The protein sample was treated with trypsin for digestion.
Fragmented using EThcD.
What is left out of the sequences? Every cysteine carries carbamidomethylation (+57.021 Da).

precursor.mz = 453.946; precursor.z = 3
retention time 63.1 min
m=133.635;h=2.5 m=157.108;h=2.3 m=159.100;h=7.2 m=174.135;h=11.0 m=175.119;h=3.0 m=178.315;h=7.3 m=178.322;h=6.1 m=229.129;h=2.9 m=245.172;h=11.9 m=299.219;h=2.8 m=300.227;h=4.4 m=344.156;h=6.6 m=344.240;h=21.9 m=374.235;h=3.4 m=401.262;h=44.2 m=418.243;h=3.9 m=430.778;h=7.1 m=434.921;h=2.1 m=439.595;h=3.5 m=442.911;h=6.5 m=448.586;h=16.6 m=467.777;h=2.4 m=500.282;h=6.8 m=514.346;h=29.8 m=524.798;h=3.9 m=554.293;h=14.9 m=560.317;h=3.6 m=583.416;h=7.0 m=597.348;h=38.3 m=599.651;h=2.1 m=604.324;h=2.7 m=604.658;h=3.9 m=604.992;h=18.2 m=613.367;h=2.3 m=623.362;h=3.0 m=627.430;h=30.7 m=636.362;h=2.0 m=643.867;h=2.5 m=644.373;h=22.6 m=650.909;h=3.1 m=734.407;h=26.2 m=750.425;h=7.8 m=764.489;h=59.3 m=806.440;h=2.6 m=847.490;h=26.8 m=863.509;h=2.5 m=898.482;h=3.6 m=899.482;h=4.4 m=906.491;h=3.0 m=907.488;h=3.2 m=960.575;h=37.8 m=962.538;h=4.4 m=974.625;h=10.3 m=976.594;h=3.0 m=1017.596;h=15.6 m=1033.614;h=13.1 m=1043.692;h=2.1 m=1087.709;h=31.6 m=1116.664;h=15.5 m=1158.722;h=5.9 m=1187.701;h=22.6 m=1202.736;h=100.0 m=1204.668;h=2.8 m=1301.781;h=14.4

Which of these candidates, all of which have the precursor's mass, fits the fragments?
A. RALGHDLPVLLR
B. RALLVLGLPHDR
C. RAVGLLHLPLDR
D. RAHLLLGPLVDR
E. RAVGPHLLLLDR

C. Match counts for b, y, c and z ions: 7 for A, 8 for B, 27 for C, 8 for D and 16 for E.

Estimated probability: 0.99
Fragment assignments:
- 1202.736: c11
- 764.489: c7
- 401.262: c4
- 597.348: z5
- 960.575: z8
- 1087.709: c10
- 627.430: c6
- 514.346: c5
- 847.490: z7
- 734.407: z6
- 1187.701: z11
- 344.240: c3
- 1017.596: z9
- 1116.664: z10
- 1033.614: y9
- 245.172: c2
- 174.135: c1
- 974.625: c9
- 750.425: y6
- 159.100: z1
- 430.778: b8^2+
- 500.282: y4
- 374.235: b7^2+
- 976.594: y8
- 175.119: y1
- 299.219: a3
- 863.509: y7
- 613.367: y5
- 157.108: y1-18